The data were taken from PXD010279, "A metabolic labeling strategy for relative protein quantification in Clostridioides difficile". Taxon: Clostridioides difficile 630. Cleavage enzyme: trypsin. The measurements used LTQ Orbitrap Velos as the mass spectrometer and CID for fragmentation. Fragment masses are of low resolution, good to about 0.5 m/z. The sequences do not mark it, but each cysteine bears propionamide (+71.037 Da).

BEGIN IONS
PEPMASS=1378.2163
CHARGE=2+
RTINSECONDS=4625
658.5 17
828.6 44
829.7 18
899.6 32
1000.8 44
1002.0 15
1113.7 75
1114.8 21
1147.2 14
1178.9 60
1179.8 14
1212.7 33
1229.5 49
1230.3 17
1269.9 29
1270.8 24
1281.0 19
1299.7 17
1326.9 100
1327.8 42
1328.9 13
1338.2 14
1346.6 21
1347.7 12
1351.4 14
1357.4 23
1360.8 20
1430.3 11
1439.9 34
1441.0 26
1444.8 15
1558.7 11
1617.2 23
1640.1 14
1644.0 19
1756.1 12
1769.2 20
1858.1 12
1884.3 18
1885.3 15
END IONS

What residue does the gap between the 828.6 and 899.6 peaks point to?
The residue mass of alanine (A) is 71.0, which matches the gap of 71.0.

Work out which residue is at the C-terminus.
R (arginine).

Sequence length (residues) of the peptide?
Residue count: 27.

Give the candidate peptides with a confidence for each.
{"ANITPDM(+15.99)IDESLLGGVLTAGLGQNIAR": "firm, 99%"}

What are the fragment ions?
658.5 is y(6), 828.6 is y(8), 899.6 is y(9), 1000.8 is y(10), 1113.7 is y(11), 1212.7 is y(12), 1269.9 is y(13), 1326.9 is y(14), 1439.9 is y(15), 1640.1 is y(17), 1769.2 is y(18), 1884.3 is y(19), 1178.9 is y(23)++, 1229.5 is y(24)++, 1756.1 is b(17), 1299.7 is b(12)-NH3, 829.7 is y(8) M+1, 1114.8 is y(11) M+1, 1270.8 is y(13) M+1, 1327.8 is y(14) M+1, 1441.0 is y(15) M+1, 1885.3 is y(19) M+1

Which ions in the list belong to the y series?
y6, y8, y9, y10, y11, y12, y13, y14, y15, y17, y18, y19, y23 and y24.